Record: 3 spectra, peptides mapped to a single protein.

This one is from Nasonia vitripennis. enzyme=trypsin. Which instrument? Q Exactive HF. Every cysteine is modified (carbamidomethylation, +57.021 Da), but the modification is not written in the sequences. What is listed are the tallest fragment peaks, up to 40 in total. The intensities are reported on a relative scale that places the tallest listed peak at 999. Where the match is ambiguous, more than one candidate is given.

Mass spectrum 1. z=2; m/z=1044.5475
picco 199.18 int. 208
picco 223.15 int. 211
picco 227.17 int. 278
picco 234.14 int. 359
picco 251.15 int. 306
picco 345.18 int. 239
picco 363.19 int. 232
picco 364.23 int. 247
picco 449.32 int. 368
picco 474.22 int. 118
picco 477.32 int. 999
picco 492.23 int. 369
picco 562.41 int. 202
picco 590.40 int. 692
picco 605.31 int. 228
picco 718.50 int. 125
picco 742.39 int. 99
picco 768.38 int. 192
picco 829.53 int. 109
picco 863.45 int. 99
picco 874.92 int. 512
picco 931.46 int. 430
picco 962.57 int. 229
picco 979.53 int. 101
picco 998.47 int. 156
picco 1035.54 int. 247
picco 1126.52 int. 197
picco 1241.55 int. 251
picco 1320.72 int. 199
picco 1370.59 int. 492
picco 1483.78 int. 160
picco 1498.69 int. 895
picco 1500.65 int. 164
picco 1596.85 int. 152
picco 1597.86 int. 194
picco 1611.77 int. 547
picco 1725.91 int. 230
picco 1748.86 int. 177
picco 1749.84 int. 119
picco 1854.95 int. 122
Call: IILHIKEDQTEYLEESK
Probability correct: 99%
Marked peaks: y2 at 234.14, y3 at 363.19, y4 at 492.23, y5 at 605.31, y6 at 768.38, y8 at 998.47, y9 at 1126.52, y10 at 1241.55, y11 at 1370.59, y12 at 1498.69, y13 at 1611.77, y14++ at 874.92, y15++ at 931.46, b2 at 227.17, b4 at 477.32, b5 at 590.40, b6 at 718.50, b8 at 962.57, b11 at 1320.72, b12 at 1483.78, b12++ at 742.39, b13 at 1596.85, b14 at 1725.91, b14++ at 863.45, b15 at 1854.95, y3-H2O at 345.18, y4-H2O at 474.22, b7-H2O at 829.53, a2 at 199.18, a4 at 449.32, a5 at 562.41, precursor-H2O++ at 1035.54, int(LH-CO) at 223.15, int(LH) at 251.15, int(ILH) at 364.23, b13 M+1 at 1597.86

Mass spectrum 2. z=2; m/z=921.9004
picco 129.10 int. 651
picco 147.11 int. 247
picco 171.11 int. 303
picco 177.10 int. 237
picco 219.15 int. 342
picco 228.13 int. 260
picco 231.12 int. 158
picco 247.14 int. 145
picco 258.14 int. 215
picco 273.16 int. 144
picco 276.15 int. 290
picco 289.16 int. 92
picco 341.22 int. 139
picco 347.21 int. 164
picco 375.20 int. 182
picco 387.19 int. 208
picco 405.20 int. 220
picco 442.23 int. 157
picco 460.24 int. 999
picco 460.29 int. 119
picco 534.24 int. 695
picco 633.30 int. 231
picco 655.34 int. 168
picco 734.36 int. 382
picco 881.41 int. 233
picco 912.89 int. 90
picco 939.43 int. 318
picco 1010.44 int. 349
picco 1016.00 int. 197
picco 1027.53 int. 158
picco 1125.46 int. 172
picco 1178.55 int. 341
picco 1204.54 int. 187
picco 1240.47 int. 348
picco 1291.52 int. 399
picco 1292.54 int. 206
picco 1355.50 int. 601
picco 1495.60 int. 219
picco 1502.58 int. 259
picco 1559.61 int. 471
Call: LGLGFDDDEM[Oxidation]TVEEEK
Probability correct: 99%
Marked peaks: y1 at 147.11, y2 at 276.15, y3 at 405.20, y4 at 534.24, y5 at 633.30, y6 at 734.36, y8 at 1010.44, y9 at 1125.46, y10 at 1240.47, y11 at 1355.50, y12 at 1502.58, y13 at 1559.61, b2 at 171.11, b4 at 341.22, y1-H2O at 129.10, y2-H2O at 258.14, y3-H2O at 387.19, y11-CH4SO at 1291.52, y13-CH4SO at 1495.60, precursor-H2O++ at 912.89, int(GLG) at 228.13, int(GLGF) at 375.20

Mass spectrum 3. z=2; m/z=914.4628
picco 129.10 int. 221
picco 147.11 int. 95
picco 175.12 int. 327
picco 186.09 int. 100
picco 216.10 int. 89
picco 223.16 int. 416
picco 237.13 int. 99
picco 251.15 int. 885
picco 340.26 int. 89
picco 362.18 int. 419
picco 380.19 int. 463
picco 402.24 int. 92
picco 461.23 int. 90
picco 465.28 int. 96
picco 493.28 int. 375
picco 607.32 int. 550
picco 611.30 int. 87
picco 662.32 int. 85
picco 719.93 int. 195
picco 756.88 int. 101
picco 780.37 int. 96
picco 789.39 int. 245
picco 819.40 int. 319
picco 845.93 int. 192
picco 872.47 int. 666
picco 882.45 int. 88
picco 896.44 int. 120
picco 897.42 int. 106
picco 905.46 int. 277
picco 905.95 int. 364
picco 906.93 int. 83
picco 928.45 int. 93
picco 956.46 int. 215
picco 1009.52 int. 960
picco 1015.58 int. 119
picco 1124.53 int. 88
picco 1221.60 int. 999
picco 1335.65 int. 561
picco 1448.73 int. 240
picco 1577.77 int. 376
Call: HLEINPDHPIMENLR
Probability correct: 99%
Marked peaks: y1 at 175.12, y5 at 662.32, y7 at 872.47, y8 at 1009.52, y10 at 1221.60, y10++ at 611.30, y11 at 1335.65, y12 at 1448.73, y13 at 1577.77, y13++ at 789.39, y14++ at 845.93, b2 at 251.15, b3 at 380.19, b4 at 493.28, b5 at 607.32, b7 at 819.40, b8 at 956.46, b3-H2O at 362.18, a2 at 223.16, precursor-H2O++ at 905.46, precursor-NH3++ at 905.95

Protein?
Heat shock protein 83 (A0A7M7J988).

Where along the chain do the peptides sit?
IILHIKEDQTEYLEESK (182-198), HLEINPDHPIMENLR (623-637), LGLGFDDDEMTVEEEK (684-699).

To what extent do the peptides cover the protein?
Out of 721 residues, 48; that is 7%.